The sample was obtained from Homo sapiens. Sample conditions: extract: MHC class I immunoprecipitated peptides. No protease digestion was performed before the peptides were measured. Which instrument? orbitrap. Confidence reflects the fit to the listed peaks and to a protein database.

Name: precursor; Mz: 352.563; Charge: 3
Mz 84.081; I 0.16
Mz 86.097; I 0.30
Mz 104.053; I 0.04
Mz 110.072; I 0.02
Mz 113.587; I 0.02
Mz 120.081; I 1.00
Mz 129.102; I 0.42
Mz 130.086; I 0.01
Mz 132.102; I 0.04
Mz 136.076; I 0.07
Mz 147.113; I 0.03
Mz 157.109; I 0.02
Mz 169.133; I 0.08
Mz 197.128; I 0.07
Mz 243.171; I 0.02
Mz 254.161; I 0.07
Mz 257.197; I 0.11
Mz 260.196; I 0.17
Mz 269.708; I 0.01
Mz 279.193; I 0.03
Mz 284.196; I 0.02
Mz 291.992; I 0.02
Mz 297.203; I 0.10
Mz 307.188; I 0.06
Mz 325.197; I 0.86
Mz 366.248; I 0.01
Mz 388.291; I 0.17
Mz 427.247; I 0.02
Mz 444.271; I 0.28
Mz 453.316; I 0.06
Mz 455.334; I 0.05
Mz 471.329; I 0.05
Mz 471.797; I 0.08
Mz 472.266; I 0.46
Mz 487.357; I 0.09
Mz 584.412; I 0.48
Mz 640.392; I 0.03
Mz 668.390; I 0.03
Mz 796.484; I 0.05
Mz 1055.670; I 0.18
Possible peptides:
#1 RPAFPVKKL	confident, 99%
Modifications: none
Bonds covered: 7 of 8
Observed mass: 1054.667 Da
Order taken from the database: R1-P2
Peak assignments: imm K-NH3 at 84.081 | imm L/I at 86.097 | imm F at 120.081 | y1 at 132.102 | PV-CO internal at 169.133 | PV internal at 197.128 | y2-NH3 at 243.171 | b2 at 254.161 | KK internal at 257.197 | y2 at 260.196 | y5-NH3²⁺ at 284.196 | a3 at 297.203 | b3-H2O at 307.188 | b3 at 325.197 | y3 at 388.291 | a4 at 444.271 | PVKK internal at 453.316 | b4 at 472.266 | y4 at 487.357 | y5 at 584.412 | a6 at 640.392 | b6 at 668.390 | b7 at 796.484 | prec at 1055.670